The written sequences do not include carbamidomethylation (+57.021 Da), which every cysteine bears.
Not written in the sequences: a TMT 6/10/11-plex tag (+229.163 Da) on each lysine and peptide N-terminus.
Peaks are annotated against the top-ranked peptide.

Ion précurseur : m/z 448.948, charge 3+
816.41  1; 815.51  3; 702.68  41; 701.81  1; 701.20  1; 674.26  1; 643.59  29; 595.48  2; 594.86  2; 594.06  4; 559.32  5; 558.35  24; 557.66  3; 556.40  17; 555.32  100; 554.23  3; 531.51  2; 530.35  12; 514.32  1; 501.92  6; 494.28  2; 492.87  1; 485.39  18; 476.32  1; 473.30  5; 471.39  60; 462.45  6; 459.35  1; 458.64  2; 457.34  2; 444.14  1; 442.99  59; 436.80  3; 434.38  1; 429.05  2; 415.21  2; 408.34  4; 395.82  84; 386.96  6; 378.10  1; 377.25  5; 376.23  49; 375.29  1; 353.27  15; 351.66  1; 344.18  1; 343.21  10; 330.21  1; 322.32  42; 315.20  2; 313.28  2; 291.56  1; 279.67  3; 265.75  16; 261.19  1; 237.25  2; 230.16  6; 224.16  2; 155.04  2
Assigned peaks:
m/z 376.23: y1 +K
m/z 224.16: y2++ +A
m/z 530.35: y3 +T(-h2o)
m/z 265.75: y3++
m/z 643.59: y4 +L
m/z 322.32: y4++
m/z 395.82: y5++ +F
m/z 501.92: y7++ +PD
m/z 343.21: b1 +L
m/z 555.32: b3 +PD
m/z 815.51: b5 +FL
m/z 408.34: b5++
m/z 485.39: b7++ +T(-h2o)A
m/z 442.99: precursor-H2O+++
m/z 377.25: y1 isotope
m/z 531.51: y3 isotope
m/z 556.40: b3 isotope
m/z 816.41: b5 isotope
Sequence: LPDFLT(-h2o)AK
How sure: probable
Modified residues: dehydration on T6
Chemical formula: C59[13C]8H107N11[15N]2O15
Calculated monoisotopic mass: 1343.8219 Da
Protein match: Apoptosis inhibitor 5 (API5, Q9BZZ5)
Protein's organism: Homo sapiens
Precursor neutral mass: 1343.822 Da
Stretches of unproven order: P2-D3

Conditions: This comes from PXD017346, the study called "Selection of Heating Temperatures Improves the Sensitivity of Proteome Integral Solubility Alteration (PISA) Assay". Material from Homo sapiens was analysed. Conditions of this sample: material: cell line lysate. Digestion protease: trypsin. Instrument = Orbitrap Fusion; fragmentation = CID. Expect fragment mass errors of up to 0.5 m/z.